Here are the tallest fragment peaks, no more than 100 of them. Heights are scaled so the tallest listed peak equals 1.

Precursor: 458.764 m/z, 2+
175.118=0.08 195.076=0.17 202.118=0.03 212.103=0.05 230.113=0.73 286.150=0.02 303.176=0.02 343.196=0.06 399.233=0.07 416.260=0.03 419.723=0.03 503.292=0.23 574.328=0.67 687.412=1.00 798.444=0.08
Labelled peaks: {"175.118": "y1 +R", "303.176": "y2 +Q", "416.260": "y3 +L", "503.292": "y4 +S", "574.328": "y5 +A", "687.412": "y6 +I", "230.113": "b2 +TQ", "343.196": "b3 +I", "286.150": "y2-17", "399.233": "y3-17", "798.444": "y7-17", "212.103": "b2-18", "202.118": "a2"}
Hits: {"TQIASLQR": "confident"}
PTMs: none | Formula: C38H69N13O13 | Intensity explained: 94% | Bond coverage: 6 of 7 | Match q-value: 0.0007 | Precursor neutral mass: 915.513 Da

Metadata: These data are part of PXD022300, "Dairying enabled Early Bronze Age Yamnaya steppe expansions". Recorded for this sample: organism: Homo sapiens; material: dental calculus (ancient). Digestion protease: trypsin. Instrument of acquisition: Q Exactive HF.